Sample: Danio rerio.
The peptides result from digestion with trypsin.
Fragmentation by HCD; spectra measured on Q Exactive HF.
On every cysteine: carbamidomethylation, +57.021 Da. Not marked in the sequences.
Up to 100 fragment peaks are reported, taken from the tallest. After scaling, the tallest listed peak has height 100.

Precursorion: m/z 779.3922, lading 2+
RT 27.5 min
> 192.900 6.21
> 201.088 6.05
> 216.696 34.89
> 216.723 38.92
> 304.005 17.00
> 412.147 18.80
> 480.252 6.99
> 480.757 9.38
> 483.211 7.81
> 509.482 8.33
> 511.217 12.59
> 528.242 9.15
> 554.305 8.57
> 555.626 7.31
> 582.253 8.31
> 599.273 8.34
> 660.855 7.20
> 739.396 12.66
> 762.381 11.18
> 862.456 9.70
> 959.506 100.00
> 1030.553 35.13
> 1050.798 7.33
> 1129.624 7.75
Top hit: QGQDVAPPPNPGPQR
Confidence: probable
Modified residues: none
Molecular formula: C66H104N22O22
Calculated monoisotopic mass: 1556.7696 Da
Error: +0.2 ppm
Intensity explained: 56%
Bond coverage: 5 of 14
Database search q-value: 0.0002
Protein's organism: Danio rerio
Marked peaks: b(4)-NH3 = 412.147; y(9)^2 = 480.252; b(5)-NH3 = 511.217; b(5) = 528.242; y(5) = 554.305; b(6)-NH3 = 582.253; b(6) = 599.273; y(8) = 862.456; y(9) = 959.506; y(10) = 1030.553; y(11) = 1129.624